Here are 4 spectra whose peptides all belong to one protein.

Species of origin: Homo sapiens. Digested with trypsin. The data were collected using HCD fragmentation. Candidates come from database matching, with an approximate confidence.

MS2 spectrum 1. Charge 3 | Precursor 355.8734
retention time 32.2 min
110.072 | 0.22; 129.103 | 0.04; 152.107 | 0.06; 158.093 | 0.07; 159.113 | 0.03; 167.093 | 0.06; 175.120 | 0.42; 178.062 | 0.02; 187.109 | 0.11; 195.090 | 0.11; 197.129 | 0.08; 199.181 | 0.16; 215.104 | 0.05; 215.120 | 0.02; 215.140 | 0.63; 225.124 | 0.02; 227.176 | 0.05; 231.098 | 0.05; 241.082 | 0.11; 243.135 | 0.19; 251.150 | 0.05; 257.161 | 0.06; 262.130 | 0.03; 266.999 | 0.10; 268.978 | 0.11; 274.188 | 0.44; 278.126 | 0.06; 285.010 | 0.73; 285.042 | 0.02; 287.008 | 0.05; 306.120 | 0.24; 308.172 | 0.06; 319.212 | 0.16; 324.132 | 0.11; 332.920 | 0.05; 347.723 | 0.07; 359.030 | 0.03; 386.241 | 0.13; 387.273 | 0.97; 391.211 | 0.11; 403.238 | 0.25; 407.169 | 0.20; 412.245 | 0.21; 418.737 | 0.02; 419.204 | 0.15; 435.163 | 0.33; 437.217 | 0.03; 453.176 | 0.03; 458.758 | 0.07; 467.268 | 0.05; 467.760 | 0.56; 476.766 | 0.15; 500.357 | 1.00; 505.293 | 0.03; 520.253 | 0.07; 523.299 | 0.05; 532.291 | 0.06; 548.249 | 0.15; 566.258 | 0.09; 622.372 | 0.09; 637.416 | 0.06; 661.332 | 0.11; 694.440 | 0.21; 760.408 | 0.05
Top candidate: LQ(deam)EGHLLVR (0.99)
Identified fragments: 110.072 = imm(H), 158.093 = y1-NH3, 167.093 = internal GH-CO, 175.120 = y1, 195.090 = internal GH, 199.181 = internal LL-CO, 215.140 = a2, 225.124 = b2-H2O, 227.176 = internal LL, 243.135 = b2, 251.150 = internal HL, 257.161 = y2-NH3, 274.188 = y2, 306.120 = internal EGH-H2O, 308.172 = internal GHL, 319.212 = y5++, 324.132 = internal EGH, 347.723 = y6++, 387.273 = y3, 403.238 = y7-H2O++, 412.245 = y7++, 437.217 = internal EGHL, 453.176 = internal Q(deam)EGH, 467.760 = y8-H2O++, 476.766 = y8++, 500.357 = y4, 548.249 = b5-H2O, 566.258 = b5, 637.416 = y5, 661.332 = b6-H2O, 694.440 = y6

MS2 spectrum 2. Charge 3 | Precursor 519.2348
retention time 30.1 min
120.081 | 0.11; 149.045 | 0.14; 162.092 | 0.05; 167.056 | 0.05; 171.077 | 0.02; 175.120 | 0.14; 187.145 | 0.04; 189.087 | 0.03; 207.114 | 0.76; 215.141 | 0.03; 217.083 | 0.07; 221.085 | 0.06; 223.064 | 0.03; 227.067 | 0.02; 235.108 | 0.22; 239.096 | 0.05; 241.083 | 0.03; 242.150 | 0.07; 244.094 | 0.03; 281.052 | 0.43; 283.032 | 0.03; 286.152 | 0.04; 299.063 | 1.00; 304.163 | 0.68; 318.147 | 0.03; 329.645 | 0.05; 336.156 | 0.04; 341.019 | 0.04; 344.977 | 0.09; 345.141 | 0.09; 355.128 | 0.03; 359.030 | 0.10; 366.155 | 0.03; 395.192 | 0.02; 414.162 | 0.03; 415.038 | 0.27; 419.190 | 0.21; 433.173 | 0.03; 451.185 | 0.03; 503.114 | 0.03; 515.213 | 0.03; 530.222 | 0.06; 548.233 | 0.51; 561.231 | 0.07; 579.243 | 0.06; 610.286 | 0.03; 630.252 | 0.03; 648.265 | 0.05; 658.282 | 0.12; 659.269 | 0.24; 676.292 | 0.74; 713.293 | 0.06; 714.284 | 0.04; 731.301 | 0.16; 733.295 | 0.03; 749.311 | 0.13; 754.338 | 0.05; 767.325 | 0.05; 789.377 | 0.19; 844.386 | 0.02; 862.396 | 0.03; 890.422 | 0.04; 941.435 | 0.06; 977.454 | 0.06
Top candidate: SFTDQSTLQEDER (0.99)
Identified fragments: 120.081 = imm(F), 171.077 = internal ST-H2O, 175.120 = y1, 187.145 = internal TL-CO, 189.087 = internal ST, 207.114 = a2, 215.141 = internal TL, 217.083 = internal TD, 235.108 = b2, 242.150 = internal LQ, 244.094 = internal DQ, 286.152 = y2-H2O, 304.163 = y2, 318.147 = b3-H2O, 329.645 = y5-H2O++, 336.156 = b3, 345.141 = internal TDQ, 395.192 = y6++, 419.190 = y3, 433.173 = b4-H2O, 451.185 = b4, 530.222 = y4-H2O, 548.233 = y4, 561.231 = b5-H2O, 579.243 = b5, 648.265 = b6-H2O, 658.282 = y5-H2O, 659.269 = y5-NH3, 676.292 = y5, 749.311 = b7-H2O, 767.325 = b7, 789.377 = y6, 862.396 = b8-H2O, 890.422 = y7, 977.454 = y8

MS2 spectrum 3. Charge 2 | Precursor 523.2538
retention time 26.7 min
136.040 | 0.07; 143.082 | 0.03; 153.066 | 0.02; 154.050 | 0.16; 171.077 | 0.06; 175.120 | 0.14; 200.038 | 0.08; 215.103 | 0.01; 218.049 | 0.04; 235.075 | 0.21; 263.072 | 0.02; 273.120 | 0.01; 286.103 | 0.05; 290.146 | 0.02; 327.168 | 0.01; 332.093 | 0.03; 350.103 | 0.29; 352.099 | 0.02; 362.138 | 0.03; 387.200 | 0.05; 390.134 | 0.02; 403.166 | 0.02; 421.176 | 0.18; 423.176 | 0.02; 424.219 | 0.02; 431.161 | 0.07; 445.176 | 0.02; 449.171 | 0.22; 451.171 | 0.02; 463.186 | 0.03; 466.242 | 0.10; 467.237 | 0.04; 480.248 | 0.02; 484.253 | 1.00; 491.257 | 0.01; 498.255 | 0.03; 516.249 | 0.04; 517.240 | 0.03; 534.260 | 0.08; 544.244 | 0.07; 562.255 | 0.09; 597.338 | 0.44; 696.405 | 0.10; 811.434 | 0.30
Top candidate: SM(ox)DVLPPDR (0.99)
Identified fragments: 171.077 = b2-CH4SO, 175.120 = y1, 215.103 = internal DV, 235.075 = b2, 263.072 = internal M(ox)D, 273.120 = y2-NH3, 286.103 = b3-CH4SO, 290.146 = y2, 332.093 = b3-H2O, 350.103 = b3, 362.138 = internal M(ox)DV, 387.200 = y3, 421.176 = a4, 431.161 = b4-H2O, 449.171 = b4, 466.242 = y4-H2O, 484.253 = y4, 491.257 = precursor-CH4SO++, 498.255 = b5-CH4SO, 534.260 = a5, 544.244 = b5-H2O, 562.255 = b5, 597.338 = y5, 696.405 = y6, 811.434 = y7

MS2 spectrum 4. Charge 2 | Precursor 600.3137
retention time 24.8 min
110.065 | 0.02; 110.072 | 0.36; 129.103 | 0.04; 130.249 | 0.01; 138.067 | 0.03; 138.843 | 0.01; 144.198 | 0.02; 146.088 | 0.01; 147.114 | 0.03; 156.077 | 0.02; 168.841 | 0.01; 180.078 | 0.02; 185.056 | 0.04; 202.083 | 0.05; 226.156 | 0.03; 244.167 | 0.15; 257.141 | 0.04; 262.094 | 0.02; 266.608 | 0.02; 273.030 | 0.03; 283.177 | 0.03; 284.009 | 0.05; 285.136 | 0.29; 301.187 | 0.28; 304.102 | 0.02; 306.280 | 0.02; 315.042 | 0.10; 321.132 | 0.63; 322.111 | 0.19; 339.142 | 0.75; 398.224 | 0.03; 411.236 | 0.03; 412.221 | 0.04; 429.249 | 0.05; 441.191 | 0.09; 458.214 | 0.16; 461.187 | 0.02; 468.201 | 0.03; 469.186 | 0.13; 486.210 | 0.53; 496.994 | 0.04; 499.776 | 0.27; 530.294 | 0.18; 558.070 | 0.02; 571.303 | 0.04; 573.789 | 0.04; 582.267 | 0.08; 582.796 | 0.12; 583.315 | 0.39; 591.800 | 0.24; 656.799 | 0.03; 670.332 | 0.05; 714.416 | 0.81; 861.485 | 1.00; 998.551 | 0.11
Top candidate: SNHFIATQGPK (0.99)
Identified fragments: 110.072 = imm(H), 129.103 = y1-H2O, 147.114 = y1, 185.056 = b2-NH3, 202.083 = b2, 226.156 = y2-H2O, 244.167 = y2, 257.141 = y5-NH3++, 283.177 = y3-H2O, 285.136 = internal HF, 301.187 = y3, 321.132 = b3-H2O, 339.142 = b3, 411.236 = y4-H2O, 412.221 = y4-NH3, 429.249 = y4, 458.214 = a4, 468.201 = b4-H2O, 469.186 = b4-NH3, 486.210 = b4, 499.776 = y9++, 530.294 = y5, 582.267 = b5-NH3, 583.315 = y6-H2O, 591.800 = precursor-NH3++, 670.332 = b6, 714.416 = y7, 861.485 = y8, 998.551 = y9

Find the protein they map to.
Receptor-type tyrosine-protein phosphatase U (PTPRU, Q92729).

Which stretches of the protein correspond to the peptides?
SFTDQSTLQEDER (809-821), SNHFIATQGPK (955-965), SMDVLPPDR (1209-1217), LQEGHLLVR (1329-1337).

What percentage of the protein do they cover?
Coverage 3% (42/1446 residues).